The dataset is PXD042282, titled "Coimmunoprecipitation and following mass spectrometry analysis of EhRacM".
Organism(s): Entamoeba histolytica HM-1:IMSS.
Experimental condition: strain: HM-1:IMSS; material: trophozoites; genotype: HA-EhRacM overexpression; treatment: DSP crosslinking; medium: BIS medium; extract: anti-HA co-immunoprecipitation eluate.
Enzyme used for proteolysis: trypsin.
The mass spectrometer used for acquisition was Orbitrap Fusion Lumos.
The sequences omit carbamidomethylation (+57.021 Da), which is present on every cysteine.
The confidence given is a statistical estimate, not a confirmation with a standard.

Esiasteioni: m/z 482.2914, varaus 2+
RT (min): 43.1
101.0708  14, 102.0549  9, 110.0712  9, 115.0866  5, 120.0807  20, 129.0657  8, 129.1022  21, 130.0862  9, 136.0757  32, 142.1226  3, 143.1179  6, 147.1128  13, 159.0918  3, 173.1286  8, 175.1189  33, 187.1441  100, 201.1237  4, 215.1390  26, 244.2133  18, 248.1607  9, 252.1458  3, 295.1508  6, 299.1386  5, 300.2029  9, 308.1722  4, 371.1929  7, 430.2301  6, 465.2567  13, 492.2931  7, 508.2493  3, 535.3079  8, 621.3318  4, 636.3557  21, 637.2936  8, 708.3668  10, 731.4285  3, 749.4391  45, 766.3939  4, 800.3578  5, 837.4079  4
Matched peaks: {"147.1128": "y1", "248.1607": "y2", "535.3079": "y5", "636.3557": "y6", "749.4391": "y7", "215.1390": "b2", "129.1022": "y1-H2O", "130.0862": "y1-NH3", "731.4285": "y7-H2O", "187.1441": "a2", "173.1286": "internal SI-CO", "201.1237": "internal SI"}
Candidate sequences:
* TIITSSITK 99%
Formula: C42H78N10O15 | Error: +3.6 ppm | Intensity explained: 51% | Bonds covered: 5 of 8 | Protein match: Long chain 3-ketoacyl-CoA thiolase (EHI_074170, C4M306) | Residues: 41-49 | Precursor neutral mass: 962.568 Da